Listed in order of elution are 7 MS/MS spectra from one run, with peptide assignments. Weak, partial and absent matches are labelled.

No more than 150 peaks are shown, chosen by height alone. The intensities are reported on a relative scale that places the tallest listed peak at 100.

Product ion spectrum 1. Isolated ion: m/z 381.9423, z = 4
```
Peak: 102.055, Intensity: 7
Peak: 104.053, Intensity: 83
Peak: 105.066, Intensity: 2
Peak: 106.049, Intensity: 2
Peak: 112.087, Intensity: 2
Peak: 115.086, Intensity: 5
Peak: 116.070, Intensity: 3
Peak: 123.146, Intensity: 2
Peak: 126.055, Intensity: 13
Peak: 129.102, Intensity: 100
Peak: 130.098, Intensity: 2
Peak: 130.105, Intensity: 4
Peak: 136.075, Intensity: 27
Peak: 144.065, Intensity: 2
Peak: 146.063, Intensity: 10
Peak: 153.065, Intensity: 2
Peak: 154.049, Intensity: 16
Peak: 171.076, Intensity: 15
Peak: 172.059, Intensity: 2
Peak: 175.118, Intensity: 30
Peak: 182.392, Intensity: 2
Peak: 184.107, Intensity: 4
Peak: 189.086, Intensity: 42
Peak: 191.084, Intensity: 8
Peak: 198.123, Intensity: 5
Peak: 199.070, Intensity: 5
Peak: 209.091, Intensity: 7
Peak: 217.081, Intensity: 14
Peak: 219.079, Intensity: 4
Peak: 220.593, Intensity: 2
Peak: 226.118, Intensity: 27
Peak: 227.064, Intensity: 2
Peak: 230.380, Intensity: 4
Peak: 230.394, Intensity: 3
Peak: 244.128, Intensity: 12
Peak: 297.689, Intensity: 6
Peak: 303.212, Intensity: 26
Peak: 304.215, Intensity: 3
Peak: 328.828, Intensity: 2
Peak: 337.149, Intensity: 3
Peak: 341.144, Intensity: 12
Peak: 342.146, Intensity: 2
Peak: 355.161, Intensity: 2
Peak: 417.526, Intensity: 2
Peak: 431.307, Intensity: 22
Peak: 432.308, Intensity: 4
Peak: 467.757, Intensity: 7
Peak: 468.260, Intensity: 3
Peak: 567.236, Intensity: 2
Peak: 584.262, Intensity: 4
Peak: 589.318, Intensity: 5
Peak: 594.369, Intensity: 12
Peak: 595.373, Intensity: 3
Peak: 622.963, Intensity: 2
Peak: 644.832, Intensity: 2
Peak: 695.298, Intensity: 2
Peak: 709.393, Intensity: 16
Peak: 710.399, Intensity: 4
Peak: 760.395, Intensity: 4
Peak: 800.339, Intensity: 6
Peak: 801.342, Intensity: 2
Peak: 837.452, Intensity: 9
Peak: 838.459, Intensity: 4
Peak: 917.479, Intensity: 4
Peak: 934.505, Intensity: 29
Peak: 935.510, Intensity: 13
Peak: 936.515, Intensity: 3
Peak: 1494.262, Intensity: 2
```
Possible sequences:
#1 MSEDKPQDYKKR	very strong
PTMs: none
Error: -0.1 ppm
Peaks accounted for: 104.05 -> immonium M | 189.09 -> int SE-CO | 175.12 -> y1 | 934.51 -> y7 | 136.08 -> immonium Y | 226.12 -> int PQ | 303.21 -> y2 | 431.31 -> y3 | 709.39 -> y5 | 217.08 -> int SE | 935.51 -> y7 isotope | 594.37 -> y4 | 244.13 -> int DK | 341.14 -> int PQD | 837.45 -> y6 | 191.08 -> a2 | 467.76 -> y7++ | 102.06 -> immonium E | 297.69 -> y4++ | 198.12 -> int PQ-CO | 589.32 -> y9++ | 199.07 -> int SE-H2O | 838.46 -> y6 isotope | 432.31 -> y3 isotope | 917.48 -> y7-NH3 | 710.40 -> y5 isotope | 219.08 -> b2 | 760.40 -> int PQDYKK | 936.52 -> y7 2nd isotope | 468.26 -> y7++ isotope | 304.22 -> y2 isotope | 595.37 -> y4 isotope | 644.83 -> y10-H2O++ | 112.09 -> immonium R-NH3 | 342.15 -> int PQD isotope

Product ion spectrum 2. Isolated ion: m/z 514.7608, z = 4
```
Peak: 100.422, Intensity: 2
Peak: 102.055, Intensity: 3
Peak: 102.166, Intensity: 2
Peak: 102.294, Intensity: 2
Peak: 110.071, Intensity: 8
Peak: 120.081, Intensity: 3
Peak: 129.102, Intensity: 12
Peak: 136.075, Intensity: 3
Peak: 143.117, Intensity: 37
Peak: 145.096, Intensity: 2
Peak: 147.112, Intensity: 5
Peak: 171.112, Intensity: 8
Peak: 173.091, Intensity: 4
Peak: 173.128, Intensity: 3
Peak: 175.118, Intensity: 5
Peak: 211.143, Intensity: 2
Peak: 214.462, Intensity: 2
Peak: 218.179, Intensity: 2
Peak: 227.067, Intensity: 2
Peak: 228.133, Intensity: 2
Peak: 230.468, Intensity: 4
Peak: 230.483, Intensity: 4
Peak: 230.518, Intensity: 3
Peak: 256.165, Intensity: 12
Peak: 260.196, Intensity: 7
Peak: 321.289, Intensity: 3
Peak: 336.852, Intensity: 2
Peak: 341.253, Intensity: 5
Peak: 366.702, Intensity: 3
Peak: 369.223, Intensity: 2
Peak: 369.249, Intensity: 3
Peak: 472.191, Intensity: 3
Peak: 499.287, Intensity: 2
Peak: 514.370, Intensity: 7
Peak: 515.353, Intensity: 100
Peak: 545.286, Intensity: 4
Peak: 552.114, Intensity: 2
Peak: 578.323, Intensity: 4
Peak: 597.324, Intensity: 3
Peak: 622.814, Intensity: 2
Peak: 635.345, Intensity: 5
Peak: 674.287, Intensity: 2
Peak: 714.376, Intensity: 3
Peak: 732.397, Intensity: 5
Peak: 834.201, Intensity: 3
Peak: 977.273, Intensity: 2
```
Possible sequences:
#1 GIGLGNYHPATENPGTSSKR	strong
PTMs: none
Error: +0.4 ppm
Peaks accounted for: 143.12 -> a2 | 110.07 -> immonium H | 171.11 -> b2 | 732.40 -> y7 | 175.12 -> y1 | 635.35 -> y6 | 578.32 -> y5 | 173.09 -> int AT | 366.70 -> y7++ | 136.08 -> immonium Y | 472.19 -> int GNYH | 102.06 -> immonium E | 228.13 -> b3 | 622.81 -> y12++ | 145.10 -> int AT-CO

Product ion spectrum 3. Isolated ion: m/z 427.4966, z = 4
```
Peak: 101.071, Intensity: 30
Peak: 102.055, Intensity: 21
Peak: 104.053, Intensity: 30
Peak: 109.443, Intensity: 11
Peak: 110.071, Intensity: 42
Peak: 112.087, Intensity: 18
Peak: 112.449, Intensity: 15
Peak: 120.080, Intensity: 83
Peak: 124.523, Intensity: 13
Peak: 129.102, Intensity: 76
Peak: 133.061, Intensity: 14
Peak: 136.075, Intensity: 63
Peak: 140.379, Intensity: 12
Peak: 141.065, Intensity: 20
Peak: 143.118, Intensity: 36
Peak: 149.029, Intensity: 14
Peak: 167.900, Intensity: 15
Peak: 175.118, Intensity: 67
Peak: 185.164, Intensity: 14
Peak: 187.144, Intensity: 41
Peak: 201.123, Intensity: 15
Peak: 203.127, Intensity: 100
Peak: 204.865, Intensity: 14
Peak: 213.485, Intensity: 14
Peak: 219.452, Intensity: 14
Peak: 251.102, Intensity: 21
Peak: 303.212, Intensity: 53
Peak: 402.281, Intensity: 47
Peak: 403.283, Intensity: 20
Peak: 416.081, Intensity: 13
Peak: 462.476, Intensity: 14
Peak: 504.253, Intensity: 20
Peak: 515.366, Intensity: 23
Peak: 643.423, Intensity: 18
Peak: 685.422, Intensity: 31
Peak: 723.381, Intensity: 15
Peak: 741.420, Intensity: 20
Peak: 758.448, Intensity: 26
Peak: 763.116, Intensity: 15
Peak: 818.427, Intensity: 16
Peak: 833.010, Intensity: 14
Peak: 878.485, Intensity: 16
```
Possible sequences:
#1 ADHRVVGTIDQLVKR	strong
PTMs: none
Error: -0.9 ppm
Peaks accounted for: 175.12 -> y1 | 303.21 -> y2 | 402.28 -> y3 | 110.07 -> immonium H | 101.07 -> immonium Q | 758.45 -> y6 | 515.37 -> y4 | 403.28 -> y3 isotope | 741.42 -> y6-NH3 | 643.42 -> y5 | 112.09 -> immonium R-NH3 | 818.43 -> b8-H2O

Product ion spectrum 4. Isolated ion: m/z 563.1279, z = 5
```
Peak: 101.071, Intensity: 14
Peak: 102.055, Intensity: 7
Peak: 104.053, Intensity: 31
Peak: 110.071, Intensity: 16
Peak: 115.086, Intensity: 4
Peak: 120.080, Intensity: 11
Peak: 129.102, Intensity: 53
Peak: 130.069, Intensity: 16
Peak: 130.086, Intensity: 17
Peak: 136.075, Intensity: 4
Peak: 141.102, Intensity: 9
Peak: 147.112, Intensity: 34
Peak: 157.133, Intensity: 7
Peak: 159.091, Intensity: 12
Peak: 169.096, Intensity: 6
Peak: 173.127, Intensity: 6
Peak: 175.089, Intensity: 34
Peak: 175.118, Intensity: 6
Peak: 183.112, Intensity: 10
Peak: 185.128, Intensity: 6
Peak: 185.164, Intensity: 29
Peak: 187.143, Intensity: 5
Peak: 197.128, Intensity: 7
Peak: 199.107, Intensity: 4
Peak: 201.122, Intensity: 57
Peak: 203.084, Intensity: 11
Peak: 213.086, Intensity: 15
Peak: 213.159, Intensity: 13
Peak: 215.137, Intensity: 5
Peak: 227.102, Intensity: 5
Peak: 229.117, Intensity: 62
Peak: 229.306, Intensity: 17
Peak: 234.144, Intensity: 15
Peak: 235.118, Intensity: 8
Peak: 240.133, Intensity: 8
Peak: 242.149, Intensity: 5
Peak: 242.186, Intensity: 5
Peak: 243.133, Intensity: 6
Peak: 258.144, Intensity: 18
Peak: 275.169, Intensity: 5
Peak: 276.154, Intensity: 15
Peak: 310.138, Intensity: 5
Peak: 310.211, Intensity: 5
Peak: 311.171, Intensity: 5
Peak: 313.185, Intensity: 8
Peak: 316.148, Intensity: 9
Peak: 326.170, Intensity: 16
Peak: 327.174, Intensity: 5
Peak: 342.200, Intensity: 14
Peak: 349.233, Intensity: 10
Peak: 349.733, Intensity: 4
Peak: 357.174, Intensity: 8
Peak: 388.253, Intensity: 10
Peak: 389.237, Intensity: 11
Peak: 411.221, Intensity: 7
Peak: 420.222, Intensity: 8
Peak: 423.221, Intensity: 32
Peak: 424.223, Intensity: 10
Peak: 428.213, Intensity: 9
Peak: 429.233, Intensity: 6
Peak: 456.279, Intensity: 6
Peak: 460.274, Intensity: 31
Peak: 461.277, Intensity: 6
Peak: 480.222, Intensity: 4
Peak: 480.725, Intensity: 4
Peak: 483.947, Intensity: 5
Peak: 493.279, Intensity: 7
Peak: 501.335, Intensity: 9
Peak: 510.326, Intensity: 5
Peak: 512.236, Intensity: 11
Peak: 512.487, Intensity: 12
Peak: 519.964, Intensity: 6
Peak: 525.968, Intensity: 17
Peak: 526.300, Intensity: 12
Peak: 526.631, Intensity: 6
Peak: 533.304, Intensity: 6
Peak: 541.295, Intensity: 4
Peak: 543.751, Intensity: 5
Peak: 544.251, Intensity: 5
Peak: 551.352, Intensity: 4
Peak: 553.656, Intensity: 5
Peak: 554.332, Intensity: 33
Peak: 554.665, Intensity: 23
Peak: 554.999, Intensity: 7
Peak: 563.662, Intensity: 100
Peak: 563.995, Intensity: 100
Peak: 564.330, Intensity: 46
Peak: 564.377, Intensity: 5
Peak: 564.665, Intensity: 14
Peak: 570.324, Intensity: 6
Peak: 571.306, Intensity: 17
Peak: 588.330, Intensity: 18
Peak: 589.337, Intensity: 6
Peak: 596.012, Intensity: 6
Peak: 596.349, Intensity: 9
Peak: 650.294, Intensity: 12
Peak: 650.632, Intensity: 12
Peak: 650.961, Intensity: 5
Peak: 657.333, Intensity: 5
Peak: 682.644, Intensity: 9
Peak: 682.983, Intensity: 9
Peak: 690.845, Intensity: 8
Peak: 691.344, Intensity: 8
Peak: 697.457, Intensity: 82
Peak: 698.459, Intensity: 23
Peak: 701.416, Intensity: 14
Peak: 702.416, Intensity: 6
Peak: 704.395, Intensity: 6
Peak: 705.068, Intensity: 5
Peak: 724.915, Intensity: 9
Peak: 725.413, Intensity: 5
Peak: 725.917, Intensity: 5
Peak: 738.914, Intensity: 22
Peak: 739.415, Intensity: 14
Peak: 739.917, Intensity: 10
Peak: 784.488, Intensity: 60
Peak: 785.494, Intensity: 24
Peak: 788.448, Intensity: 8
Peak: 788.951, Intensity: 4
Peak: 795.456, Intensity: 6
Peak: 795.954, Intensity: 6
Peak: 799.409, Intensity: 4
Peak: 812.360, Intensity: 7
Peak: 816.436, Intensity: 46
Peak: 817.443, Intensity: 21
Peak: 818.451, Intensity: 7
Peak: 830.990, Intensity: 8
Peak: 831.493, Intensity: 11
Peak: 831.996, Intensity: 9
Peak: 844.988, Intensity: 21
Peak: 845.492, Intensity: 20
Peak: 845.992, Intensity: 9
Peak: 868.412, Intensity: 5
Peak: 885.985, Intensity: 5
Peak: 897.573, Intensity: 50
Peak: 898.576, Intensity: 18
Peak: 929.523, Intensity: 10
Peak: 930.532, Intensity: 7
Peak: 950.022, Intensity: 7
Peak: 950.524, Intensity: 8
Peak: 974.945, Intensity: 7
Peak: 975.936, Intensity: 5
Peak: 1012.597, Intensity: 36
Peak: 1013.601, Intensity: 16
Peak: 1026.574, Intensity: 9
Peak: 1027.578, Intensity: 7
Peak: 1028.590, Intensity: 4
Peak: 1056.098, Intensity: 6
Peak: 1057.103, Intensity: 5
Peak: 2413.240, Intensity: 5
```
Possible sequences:
#1 VLKDLPRVEGRPGASLPPLDLQALEK	very strong
PTMs: none
Error: +0.5 ppm
Peaks accounted for: 129.10 -> y1-H2O | 816.44 -> y7 | 147.11 -> y1 | 554.33 -> b10++ | 423.22 -> int PPLD | 460.27 -> y4 | 185.16 -> a2 | 817.44 -> y7 isotope | 844.99 -> b16++ | 845.49 -> b16++ isotope | 588.33 -> y5 | 258.14 -> y2-H2O | 525.97 -> b15+++ | 130.09 -> y1-NH3 | 571.31 -> y5-NH3 | 130.07 -> y2-NH3++ | 326.17 -> int DLP | 276.15 -> y2 | 101.07 -> immonium Q | 701.42 -> y6 | 213.16 -> b2 | 526.30 -> b15+++ isotope | 389.24 -> y3 | 929.52 -> y8 | 424.22 -> int PPLD isotope | 428.21 -> int DLQA | 1026.57 -> y9 | 596.35 -> b17+++ isotope | 845.99 -> b16++ 2nd isotope | 313.19 -> int LQA | 788.45 -> b15++ | 357.17 -> int DLQ | 1027.58 -> y9 isotope | 102.06 -> immonium E | 930.53 -> y8 isotope | 818.45 -> y7 2nd isotope | 1056.10 -> b20++ | 702.42 -> y6 isotope | 589.34 -> y5 isotope | 461.28 -> y4 isotope | 570.32 -> y5-H2O | 704.40 -> b20+++ | 596.01 -> b17+++ | 526.63 -> b15+++ 2nd isotope | 456.28 -> b4 | 327.17 -> int DLP isotope | 799.41 -> y7-NH3 | 1028.59 -> y9 2nd isotope | 551.35 -> b5-H2O | 788.95 -> b15++ isotope
Probably mixed in: IDISPVLLQK [z=2] - 229.12 -> b2 | 275.17 -> y2 | 342.20 -> b3 | 388.25 -> y3 | 429.23 -> b4 | 501.34 -> y4 | 697.46 -> y6 | 784.49 -> y7 | 897.57 -> y8 | 1012.60 -> y9

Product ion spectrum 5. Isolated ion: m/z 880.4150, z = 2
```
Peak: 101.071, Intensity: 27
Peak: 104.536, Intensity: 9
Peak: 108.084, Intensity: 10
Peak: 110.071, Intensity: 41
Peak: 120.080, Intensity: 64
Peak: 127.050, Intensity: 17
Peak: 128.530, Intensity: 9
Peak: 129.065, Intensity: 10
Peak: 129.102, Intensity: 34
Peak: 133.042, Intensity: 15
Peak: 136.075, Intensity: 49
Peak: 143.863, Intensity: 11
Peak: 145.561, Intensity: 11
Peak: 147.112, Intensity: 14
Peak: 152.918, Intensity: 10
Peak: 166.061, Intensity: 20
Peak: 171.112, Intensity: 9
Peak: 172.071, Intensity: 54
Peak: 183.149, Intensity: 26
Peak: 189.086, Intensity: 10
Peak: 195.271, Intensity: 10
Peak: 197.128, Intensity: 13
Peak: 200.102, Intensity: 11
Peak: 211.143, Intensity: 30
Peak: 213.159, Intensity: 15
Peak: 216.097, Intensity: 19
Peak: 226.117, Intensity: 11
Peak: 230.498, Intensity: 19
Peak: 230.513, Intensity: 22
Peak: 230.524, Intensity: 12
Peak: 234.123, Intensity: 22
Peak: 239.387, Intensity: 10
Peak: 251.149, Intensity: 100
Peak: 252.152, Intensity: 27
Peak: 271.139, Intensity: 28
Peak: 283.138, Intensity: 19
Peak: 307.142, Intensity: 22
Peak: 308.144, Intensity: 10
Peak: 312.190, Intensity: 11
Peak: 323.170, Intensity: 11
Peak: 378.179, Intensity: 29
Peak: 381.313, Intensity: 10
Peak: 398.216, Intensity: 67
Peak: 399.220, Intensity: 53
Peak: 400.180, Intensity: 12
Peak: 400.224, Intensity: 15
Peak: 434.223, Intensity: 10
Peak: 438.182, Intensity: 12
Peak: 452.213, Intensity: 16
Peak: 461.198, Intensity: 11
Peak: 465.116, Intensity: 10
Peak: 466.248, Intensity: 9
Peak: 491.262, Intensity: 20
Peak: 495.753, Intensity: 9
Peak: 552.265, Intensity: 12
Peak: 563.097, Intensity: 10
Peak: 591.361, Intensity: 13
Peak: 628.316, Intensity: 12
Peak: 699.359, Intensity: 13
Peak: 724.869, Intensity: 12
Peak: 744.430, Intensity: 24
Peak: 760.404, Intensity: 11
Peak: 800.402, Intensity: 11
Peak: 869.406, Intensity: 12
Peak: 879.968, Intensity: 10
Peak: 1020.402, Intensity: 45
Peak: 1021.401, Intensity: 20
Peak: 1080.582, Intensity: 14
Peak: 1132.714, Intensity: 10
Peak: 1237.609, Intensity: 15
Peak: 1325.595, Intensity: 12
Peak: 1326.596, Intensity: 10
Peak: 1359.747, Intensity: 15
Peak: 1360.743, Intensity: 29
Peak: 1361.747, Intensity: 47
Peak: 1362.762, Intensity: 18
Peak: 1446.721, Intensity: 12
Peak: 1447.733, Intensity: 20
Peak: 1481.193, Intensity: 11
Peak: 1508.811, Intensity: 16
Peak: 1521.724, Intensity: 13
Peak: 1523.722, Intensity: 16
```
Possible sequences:
#1 QTPAGPETEEEPYRR	weak
Peaks accounted for: 398.22 -> b4 | 136.08 -> immonium Y | 101.07 -> a1 | 438.18 -> b5-NH3 | 552.27 -> b6

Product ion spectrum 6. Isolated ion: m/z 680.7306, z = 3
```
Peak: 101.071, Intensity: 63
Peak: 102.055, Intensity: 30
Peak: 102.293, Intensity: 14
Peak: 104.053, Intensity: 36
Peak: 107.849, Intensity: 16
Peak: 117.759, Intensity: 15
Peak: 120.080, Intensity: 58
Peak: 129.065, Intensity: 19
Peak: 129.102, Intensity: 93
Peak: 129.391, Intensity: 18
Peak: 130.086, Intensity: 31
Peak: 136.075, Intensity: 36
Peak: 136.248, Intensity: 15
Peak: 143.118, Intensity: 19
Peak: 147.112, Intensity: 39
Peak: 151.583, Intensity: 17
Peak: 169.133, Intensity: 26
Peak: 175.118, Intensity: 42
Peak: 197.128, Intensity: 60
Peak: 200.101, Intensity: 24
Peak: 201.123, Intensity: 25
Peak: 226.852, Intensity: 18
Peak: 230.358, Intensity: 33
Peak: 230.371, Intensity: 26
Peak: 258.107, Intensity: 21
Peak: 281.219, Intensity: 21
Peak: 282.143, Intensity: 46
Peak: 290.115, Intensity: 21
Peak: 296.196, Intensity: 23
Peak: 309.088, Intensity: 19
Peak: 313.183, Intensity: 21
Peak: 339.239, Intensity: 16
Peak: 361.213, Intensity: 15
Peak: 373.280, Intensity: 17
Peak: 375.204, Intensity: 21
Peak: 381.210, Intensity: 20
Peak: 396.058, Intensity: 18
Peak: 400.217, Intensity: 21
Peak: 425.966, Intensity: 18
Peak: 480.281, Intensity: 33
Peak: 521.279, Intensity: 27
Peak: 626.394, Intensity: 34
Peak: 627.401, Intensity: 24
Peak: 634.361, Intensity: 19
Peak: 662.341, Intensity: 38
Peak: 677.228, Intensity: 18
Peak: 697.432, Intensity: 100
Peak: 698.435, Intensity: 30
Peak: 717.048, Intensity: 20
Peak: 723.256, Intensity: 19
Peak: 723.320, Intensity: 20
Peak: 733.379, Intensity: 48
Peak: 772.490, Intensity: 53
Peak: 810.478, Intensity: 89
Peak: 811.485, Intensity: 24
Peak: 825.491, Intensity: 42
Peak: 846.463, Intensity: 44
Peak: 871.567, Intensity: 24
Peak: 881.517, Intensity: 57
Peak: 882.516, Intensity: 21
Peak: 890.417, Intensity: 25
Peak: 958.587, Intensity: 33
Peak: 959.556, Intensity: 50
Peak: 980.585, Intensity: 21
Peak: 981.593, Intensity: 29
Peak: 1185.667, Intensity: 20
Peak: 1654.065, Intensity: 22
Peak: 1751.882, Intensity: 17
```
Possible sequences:
#1 VRGISLAQQESVSLAQIIK	strong
PTMs: none
Error: -1.9 ppm
Peaks accounted for: 697.43 -> b7 | 129.10 -> y1-H2O | 101.07 -> immonium Q | 120.08 -> b2-NH3++ | 772.49 -> y7 | 825.49 -> b8 | 147.11 -> y1 | 626.39 -> b6 | 958.59 -> y9 | 130.09 -> y1-NH3 | 698.44 -> b7 isotope | 102.06 -> immonium E | 627.40 -> b6 isotope | 313.18 -> int LAQ | 400.22 -> int SLAQ | 373.28 -> y3

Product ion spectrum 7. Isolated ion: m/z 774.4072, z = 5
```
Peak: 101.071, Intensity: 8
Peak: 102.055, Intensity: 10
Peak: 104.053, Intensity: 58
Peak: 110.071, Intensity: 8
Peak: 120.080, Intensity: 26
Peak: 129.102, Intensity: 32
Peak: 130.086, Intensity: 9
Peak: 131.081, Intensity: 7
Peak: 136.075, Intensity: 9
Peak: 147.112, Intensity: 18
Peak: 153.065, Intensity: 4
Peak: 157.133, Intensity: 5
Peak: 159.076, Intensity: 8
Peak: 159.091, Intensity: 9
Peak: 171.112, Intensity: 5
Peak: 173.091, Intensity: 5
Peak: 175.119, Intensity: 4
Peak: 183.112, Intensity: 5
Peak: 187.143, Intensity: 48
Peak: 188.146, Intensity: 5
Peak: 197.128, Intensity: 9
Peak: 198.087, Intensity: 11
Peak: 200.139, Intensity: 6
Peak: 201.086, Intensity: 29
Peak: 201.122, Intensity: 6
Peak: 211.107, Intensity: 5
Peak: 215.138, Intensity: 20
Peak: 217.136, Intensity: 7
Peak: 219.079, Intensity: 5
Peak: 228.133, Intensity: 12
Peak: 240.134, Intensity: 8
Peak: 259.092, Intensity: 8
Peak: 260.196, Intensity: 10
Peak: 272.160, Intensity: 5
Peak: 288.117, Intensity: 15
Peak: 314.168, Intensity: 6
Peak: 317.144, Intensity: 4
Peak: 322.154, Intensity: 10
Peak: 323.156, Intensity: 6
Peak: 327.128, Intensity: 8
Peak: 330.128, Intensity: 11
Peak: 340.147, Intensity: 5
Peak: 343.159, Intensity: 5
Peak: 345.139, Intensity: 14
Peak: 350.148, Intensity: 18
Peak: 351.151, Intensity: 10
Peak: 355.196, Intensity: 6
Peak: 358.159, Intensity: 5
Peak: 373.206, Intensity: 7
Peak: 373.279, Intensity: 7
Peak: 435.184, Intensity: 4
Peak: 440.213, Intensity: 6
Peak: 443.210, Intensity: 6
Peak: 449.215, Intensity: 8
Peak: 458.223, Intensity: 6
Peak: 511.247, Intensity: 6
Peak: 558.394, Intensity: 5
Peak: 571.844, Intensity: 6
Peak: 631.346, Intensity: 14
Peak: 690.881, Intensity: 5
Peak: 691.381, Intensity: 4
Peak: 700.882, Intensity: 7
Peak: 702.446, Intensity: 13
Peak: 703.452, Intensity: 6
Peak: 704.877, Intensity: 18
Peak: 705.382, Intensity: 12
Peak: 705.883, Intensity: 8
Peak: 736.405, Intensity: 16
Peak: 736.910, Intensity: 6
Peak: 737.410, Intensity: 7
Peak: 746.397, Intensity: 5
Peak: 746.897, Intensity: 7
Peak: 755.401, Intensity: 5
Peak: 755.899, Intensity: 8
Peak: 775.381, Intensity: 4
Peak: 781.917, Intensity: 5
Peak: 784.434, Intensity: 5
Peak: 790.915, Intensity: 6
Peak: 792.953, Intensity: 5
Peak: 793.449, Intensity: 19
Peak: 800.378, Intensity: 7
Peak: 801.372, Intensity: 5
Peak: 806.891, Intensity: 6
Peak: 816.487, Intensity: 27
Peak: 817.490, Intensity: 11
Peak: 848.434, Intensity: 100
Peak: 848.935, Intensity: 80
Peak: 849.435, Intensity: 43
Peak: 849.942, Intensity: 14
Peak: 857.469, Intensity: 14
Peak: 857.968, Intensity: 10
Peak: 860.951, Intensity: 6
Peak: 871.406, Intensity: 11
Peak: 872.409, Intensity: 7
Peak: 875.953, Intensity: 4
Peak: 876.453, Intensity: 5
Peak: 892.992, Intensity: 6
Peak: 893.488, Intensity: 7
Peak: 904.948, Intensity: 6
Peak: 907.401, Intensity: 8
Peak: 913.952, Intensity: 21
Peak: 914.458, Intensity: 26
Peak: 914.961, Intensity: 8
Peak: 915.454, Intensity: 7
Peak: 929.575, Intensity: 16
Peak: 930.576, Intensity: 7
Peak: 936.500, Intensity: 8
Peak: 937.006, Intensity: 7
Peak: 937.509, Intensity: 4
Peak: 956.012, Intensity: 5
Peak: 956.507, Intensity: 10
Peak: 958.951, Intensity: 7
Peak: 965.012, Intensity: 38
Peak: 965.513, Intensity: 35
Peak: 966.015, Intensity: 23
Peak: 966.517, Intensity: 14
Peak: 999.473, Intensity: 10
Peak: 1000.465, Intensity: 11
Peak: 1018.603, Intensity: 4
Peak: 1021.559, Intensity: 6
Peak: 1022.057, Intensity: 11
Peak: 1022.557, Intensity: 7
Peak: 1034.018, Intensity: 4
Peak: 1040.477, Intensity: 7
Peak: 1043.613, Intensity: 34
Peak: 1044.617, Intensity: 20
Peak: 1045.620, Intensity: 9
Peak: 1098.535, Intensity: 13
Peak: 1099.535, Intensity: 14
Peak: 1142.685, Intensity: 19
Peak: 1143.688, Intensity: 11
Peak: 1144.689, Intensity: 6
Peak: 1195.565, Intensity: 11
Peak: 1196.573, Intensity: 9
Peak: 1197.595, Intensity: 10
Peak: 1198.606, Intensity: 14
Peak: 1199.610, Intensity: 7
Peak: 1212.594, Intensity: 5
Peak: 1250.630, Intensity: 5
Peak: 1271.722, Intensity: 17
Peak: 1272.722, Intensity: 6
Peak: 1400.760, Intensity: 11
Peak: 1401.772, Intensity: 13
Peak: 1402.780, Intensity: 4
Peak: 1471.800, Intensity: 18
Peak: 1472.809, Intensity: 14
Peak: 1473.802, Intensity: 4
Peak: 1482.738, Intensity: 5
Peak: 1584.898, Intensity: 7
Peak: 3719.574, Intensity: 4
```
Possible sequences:
#1 TIGTKPVAHIDQFTADMLGSAELAEEVNLNGSGKLLK	very strong
PTMs: none
Error: -2.4 ppm
Peaks accounted for: 848.43 -> b16++ | 848.94 -> b16++ isotope | 104.05 -> immonium M | 187.14 -> y3++ | 849.44 -> b16++ 2nd isotope | 965.01 -> y19++ | 965.51 -> y19++ isotope | 1043.61 -> y10 | 129.10 -> y1-H2O | 201.09 -> int AE | 816.49 -> y8 | 914.46 -> b17++ isotope | 120.08 -> immonium F | 966.02 -> y19++ 2nd isotope | 913.95 -> b17++ | 215.14 -> b2 | 1044.62 -> y10 isotope | 1142.69 -> y11 | 1471.80 -> y14 | 147.11 -> y1 | 704.88 -> b13++ | 1271.72 -> y12 | 736.41 -> y14++ | 929.58 -> y9 | 288.12 -> int TAD | 849.94 -> b16++ 3rd isotope | 631.35 -> b12++ | 857.47 -> y16++ | 966.52 -> y19++ 3rd isotope | 1472.81 -> y14 isotope | 345.14 -> int GSAE | 702.45 -> y7 | 1401.77 -> y13 isotope | 705.38 -> b13++ isotope | 228.13 -> int NL | 1022.06 -> y20++ isotope | 330.13 -> int AEE | 1400.76 -> y13 | 817.49 -> y8 isotope | 1143.69 -> y11 isotope | 260.20 -> y2 | 102.06 -> immonium E | 956.51 -> y19-NH3++ | 857.97 -> y16++ isotope | 130.09 -> y1-NH3 | 197.13 -> b2-H2O | 1045.62 -> y10 2nd isotope | 101.07 -> immonium Q | 259.09 -> int EE | 110.07 -> immonium H | 755.90 -> b14++ isotope | 936.50 -> y18++ | 914.96 -> b17++ 2nd isotope | 159.08 -> int GT | 705.88 -> b13++ 2nd isotope | 915.45 -> b17++ 3rd isotope | 746.90 -> b14-NH3++ | 737.41 -> y14++ 2nd isotope | 1584.90 -> y15 | 1022.56 -> y20++ 2nd isotope | 373.21 -> b4 | 893.49 -> y17++ isotope | 131.08 -> int GT-CO | 700.88 -> y13++ | 373.28 -> y3 | 937.01 -> y18++ isotope | 930.58 -> y9 isotope | 1021.56 -> y20++ | 736.91 -> y14++ isotope | 314.17 -> int AEL | 1272.72 -> y12 isotope | 443.21 -> int ELAE | 571.84 -> y11++ | 904.95 -> b17-H2O++ | 200.14 -> int NL-CO | 790.92 -> b15++ | 355.20 -> b4-H2O | 892.99 -> y17++ | 703.45 -> y7 isotope | 1144.69 -> y11 2nd isotope | 173.09 -> int TA | 558.39 -> y5 | 272.16 -> b3 | 340.15 -> int EEV-H2O | 956.01 -> y19-H2O++ | 358.16 -> int EEV | 781.92 -> b15-H2O++ | 746.40 -> b14-H2O++ | 792.95 -> y15++ | 343.16 -> int EVN | 171.11 -> int IG | 755.40 -> b14++ | 784.43 -> y15-NH3++ | 1034.02 -> b20-NH3++ | 1018.60 -> b10 | 1473.80 -> y14 2nd isotope | 937.51 -> y18++ 2nd isotope | 1402.78 -> y13 2nd isotope | 435.18 -> int FTAD

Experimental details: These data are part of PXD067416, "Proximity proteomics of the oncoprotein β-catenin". Taxon: Homo sapiens. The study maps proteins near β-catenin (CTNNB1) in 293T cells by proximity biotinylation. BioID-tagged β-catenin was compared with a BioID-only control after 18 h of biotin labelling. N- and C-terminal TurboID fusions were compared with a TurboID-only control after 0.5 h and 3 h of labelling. Experimental condition: strain: HEK293T; material: cells, streptavidin pull-down of biotinylated proteins; treatment: biotin; dose: 500 µM biotin; time: 0.5 h biotin labelling; medium: DMEM with 10% fetal bovine serum. The digestion used trypsin. Instrument: LTQ Orbitrap Velos, HCD.